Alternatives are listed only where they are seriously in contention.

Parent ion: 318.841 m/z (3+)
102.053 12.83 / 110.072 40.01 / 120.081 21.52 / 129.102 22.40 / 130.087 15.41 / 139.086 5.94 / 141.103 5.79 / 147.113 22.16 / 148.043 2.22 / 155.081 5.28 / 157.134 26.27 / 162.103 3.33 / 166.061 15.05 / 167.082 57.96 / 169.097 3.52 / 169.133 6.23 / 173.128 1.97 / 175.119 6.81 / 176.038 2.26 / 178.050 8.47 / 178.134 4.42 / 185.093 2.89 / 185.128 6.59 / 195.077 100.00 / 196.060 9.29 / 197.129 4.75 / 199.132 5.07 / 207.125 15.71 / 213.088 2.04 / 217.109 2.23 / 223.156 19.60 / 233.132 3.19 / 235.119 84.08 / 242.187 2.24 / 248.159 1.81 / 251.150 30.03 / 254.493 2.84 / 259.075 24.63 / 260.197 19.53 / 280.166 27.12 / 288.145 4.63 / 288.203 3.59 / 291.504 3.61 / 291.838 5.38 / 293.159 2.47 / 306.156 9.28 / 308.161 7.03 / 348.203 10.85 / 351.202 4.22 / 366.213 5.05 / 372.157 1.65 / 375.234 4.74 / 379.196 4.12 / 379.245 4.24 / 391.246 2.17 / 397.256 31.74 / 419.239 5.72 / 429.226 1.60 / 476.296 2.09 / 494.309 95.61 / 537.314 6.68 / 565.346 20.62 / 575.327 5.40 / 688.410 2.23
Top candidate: EM(+15.99)LAPHLK
Probability correct: 99%
Chemical formula: C42H71N11O12S; Share of listed intensity explained: 39%
Assigned peaks:
102.053,a1
110.072,imm H
129.102,y1-H2O
130.087,y1-NH3
147.113,y1
199.132,y3(2+)
213.088,b2-CH4SO
242.187,y2-H2O
259.075,b2-H2O
260.197,y2
306.156,int. APH
348.203,int. PHL
372.157,b3-H2O
379.245,y3-H2O
397.256,y3
419.239,int. LAPH
476.296,y4-H2O
494.309,y4
565.346,y5

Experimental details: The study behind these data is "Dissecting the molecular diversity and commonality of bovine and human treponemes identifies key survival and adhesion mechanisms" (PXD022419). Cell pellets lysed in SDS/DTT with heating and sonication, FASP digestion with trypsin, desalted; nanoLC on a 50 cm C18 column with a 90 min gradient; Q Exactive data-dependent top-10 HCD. The sample: organism: Treponema pedis; material: cell pellet. Digestion enzyme: trypsin. Measurements were performed with Q Exactive as the instrument.